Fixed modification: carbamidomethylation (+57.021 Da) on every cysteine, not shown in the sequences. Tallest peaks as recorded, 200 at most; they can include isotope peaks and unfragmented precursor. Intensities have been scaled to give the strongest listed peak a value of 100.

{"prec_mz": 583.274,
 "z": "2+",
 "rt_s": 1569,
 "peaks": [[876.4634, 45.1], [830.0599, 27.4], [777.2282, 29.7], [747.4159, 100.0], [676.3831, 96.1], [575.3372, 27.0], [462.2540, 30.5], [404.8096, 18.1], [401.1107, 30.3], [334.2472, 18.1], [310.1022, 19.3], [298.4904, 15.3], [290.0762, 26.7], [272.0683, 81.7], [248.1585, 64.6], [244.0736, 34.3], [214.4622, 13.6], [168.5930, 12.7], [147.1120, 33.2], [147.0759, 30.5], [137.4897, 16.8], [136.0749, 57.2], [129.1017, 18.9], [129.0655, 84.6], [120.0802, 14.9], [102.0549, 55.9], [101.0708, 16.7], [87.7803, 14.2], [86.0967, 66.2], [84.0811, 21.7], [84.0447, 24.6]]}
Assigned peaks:
147.1120  y1 +K
248.1585  y2 +T
462.2540  y4 +DV
575.3372  y5 +I
676.3831  y6 +T
747.4159  y7 +A
876.4634  y8 +E
290.0762  b2 +EC
129.1017  y1-H2O
272.0683  b2-H2O
401.1107  b3-H2O
102.0549  a1
84.0447  imm(E-H2O)
84.0811  imm(K-NH3)
86.0967  imm(L/I)
Best candidate: ECEATIDVTK
Probability: 0.99
Other candidates: none close
Modified residues: only the fixed ones
Molecular formula: C47H80N12O20S
Share of listed intensity explained: 63%
Backbone bonds with an ion: 7 of 9
Observed mass: 1164.533 Da
Stretches of unproven order: E1-C2, D7-V8

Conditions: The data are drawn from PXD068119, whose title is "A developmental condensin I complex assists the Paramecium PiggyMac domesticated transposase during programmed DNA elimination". The specimen is from Paramecium tetraurelia. Digested with trypsin. The mass spectrometer used for acquisition was timsTOF Pro 2.